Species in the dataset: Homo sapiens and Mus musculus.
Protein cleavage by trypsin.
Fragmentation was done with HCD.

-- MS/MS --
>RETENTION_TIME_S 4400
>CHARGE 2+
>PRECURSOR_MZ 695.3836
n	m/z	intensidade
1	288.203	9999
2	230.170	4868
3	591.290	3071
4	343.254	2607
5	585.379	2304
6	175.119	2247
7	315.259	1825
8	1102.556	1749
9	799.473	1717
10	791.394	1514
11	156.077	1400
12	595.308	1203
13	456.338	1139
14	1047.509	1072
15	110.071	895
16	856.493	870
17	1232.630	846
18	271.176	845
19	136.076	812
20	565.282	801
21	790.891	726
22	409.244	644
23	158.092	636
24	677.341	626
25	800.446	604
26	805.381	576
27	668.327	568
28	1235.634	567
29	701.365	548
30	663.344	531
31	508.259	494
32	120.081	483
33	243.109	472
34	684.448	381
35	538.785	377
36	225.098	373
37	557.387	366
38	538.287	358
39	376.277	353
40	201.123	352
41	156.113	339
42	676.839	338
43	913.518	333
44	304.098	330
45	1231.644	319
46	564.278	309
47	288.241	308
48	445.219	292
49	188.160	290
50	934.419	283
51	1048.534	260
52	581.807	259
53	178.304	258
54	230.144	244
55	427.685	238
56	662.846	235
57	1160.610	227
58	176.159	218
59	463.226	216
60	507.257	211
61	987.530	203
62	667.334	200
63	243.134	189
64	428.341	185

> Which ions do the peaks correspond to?
175.119 y1 +R; 288.203 y2 +L; 591.290 y5 +GMD; 805.381 y7 +VD; 934.419 y8 +E; 1047.509 y9 +I; 343.254 b1 +[TMT6plex]-I; 456.338 b2 +I; 585.379 b3 +E; 684.448 b4 +V; 799.473 b5 +D; 856.493 b6 +G; 987.530 b7 +M; 1102.556 b8 +D; 158.092 y1-NH3; 271.176 y2-NH3; 315.259 a1; 428.341 a2; 557.387 a3; 243.134 IE internal; 304.098 DGM internal; 230.170 whole tag

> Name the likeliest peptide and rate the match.
1. [TMT6plex]-IIEVDGMDLR (prob. 99%)

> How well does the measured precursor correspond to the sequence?
Calculation gives m/z 695.3841, hence an error of -0.7 ppm.

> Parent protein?
Multiple PDZ domain protein (Mpdz, Q8VBX6, Mus musculus), residues 1196 to 1205.

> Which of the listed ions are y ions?
y1, y2, y5, y7, y8 and y9.

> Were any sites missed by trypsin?
None.